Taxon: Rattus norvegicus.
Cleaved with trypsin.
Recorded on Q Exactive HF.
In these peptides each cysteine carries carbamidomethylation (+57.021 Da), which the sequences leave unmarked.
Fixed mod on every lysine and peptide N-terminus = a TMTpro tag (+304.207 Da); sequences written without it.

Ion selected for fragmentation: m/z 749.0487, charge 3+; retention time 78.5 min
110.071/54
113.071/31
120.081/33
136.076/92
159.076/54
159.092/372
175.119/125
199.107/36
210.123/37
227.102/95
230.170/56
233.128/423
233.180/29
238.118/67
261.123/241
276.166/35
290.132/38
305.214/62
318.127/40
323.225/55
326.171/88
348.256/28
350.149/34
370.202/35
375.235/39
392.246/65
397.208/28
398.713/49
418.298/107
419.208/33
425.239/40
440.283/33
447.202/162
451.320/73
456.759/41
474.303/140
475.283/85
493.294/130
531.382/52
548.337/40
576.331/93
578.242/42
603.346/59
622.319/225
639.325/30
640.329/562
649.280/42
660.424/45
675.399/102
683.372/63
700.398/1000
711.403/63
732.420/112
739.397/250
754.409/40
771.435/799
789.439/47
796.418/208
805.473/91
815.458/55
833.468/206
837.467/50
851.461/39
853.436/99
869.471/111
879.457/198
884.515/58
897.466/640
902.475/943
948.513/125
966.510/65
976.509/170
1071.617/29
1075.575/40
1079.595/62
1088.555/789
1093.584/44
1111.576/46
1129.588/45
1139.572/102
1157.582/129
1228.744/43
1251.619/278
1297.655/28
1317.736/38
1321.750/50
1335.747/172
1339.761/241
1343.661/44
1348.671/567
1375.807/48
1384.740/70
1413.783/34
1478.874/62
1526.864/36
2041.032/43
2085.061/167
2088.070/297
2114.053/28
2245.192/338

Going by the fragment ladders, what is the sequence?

Neutral precursor mass: 2244.124 Da, from m/z 749.0487 at charge 3+.

y ions in order from the C-terminus, measured from water plus a proton (19.018):
y1 175.119: +156.101 = R
y2 276.166: +101.047 = T
y3 375.235: +99.069 = V
y4 474.303: +99.068 = V
y5 603.346: +129.043 = E
y6 700.398: +97.052 = P
y7 771.435: +71.037 = A
y8 902.475: +131.040 = M
y9 1088.555: +186.080 = W
y10 1251.619: +163.064 = Y
y11 1348.671: +97.052 = P
Intact peptide (MH+) less the final y ion: 896.46 = a gap, not read here

Reading from the N-terminal end, the b series starts at a proton (1.007):
b1 392.246: +391.239 = S with the terminal +304.21
b2 493.294: +101.048 = T
b3 640.329: +147.035 = M(+15.99)
b4 739.397: +99.068 = V
b5 796.418: +57.021 = G
b6 897.466: +101.048 = T
b8 1157.582: +260.116 = a gap (could be L/I + M(+15.99), or P + Y, in either order)
b9 1343.661: +186.079 = W

STM[Oxidation]VGTPYWMAPEVVTR is the matched peptide, and its calculated mass is 2244.124 Da.

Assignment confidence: 99%
What each peak is:
immonium Y 136.076
internal-GT 159.076
immonium W 159.092
y1 175.119
internal-TP 199.107
internal-PE 227.102
internal-PY-CO 233.128
internal-PY 261.123
y2 276.166
internal-WM-CO 290.132
tag ion 305.214
internal-WM 318.127
internal-PEV 326.171
internal-YW 350.149
y3 375.235
b1 392.246
internal-APEV 397.208
internal-PEVV 425.239
internal-PYW 447.202
y4 474.303
b2-H2O 475.283
b2 493.294
b3-CH4SO 576.331
internal-PYWM 578.242
y5 603.346
b3-H2O 622.319
b3 640.329
internal-PYWMA 649.280
b4-CH4SO 675.399
y6-NH3 683.372
y6 700.398
a4 711.403
b5-CH4SO 732.420
b4 739.397
y7-NH3 754.409
y7 771.435
b5 796.418
b6-CH4SO 833.468
a6 869.471
b6-H2O 879.457
b6 897.466
y8 902.475
b7-H2O 976.509
y9 1088.555
b8-CH4SO 1093.584
a8 1129.588
b8-H2O 1139.572
b8 1157.582
y10 1251.619
b9 1343.661
y11 1348.671